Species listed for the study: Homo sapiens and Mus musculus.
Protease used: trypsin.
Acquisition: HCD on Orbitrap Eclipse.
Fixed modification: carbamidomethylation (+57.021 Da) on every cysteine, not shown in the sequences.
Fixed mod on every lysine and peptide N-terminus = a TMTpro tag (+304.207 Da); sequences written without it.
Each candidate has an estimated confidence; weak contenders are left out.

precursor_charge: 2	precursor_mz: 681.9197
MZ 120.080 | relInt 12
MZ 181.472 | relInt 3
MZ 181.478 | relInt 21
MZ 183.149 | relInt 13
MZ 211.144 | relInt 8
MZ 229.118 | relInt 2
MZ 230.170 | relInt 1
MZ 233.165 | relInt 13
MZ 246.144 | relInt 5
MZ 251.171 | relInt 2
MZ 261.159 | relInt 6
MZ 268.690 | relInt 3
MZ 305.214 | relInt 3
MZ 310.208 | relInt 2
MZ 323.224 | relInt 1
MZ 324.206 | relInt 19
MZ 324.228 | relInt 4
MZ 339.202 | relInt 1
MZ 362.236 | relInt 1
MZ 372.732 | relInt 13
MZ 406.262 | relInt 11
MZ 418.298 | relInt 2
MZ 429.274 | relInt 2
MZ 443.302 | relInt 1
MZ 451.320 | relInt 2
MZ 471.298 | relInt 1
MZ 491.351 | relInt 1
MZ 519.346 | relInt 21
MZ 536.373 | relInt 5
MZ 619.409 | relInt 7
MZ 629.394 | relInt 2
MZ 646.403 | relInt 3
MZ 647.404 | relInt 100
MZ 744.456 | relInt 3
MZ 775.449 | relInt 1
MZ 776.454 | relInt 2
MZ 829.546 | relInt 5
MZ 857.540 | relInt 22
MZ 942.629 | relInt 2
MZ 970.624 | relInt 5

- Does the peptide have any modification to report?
  Modifications to report: none.

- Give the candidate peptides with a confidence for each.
  TLQPLLFIN
Estimated confidence: 99%
Runners-up: none

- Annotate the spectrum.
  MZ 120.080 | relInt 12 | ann Imm-F
MZ 181.472 | relInt 3 | ann unassigned
MZ 181.478 | relInt 21 | ann unassigned
MZ 183.149 | relInt 13 | ann int. PL-CO
MZ 211.144 | relInt 8 | ann int. PL
MZ 229.118 | relInt 2 | ann y2-NH3
MZ 230.170 | relInt 1 | ann unassigned
MZ 233.165 | relInt 13 | ann int. LF-CO
MZ 246.144 | relInt 5 | ann y2
MZ 251.171 | relInt 2 | ann unassigned
MZ 261.159 | relInt 6 | ann int. LF
MZ 268.690 | relInt 3 | ann unassigned
MZ 305.214 | relInt 3 | ann intact tag
MZ 310.208 | relInt 2 | ann unassigned
MZ 323.224 | relInt 1 | ann unassigned
MZ 324.206 | relInt 19 | ann unassigned
MZ 324.228 | relInt 4 | ann int. PLL
MZ 339.202 | relInt 1 | ann int. LQP
MZ 362.236 | relInt 1 | ann unassigned
MZ 372.732 | relInt 13 | ann unassigned
MZ 406.262 | relInt 11 | ann b1
MZ 418.298 | relInt 2 | ann unassigned
MZ 429.274 | relInt 2 | ann unassigned
MZ 443.302 | relInt 1 | ann unassigned
MZ 451.320 | relInt 2 | ann unassigned
MZ 471.298 | relInt 1 | ann int. PLLF
MZ 491.351 | relInt 1 | ann a2
MZ 519.346 | relInt 21 | ann b2
MZ 536.373 | relInt 5 | ann unassigned
MZ 619.409 | relInt 7 | ann a3
MZ 629.394 | relInt 2 | ann b3-H2O
MZ 646.403 | relInt 3 | ann unassigned
MZ 647.404 | relInt 100 | ann b3
MZ 744.456 | relInt 3 | ann b4
MZ 775.449 | relInt 1 | ann unassigned
MZ 776.454 | relInt 2 | ann unassigned
MZ 829.546 | relInt 5 | ann a5
MZ 857.540 | relInt 22 | ann b5
MZ 942.629 | relInt 2 | ann a6
MZ 970.624 | relInt 5 | ann b6

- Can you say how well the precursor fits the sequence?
  Error in ppm: +0.4 (calculated m/z 681.9194).

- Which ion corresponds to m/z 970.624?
  m/z 970.624 is b6: the first 6 residues (TLQPLL), charge 1+.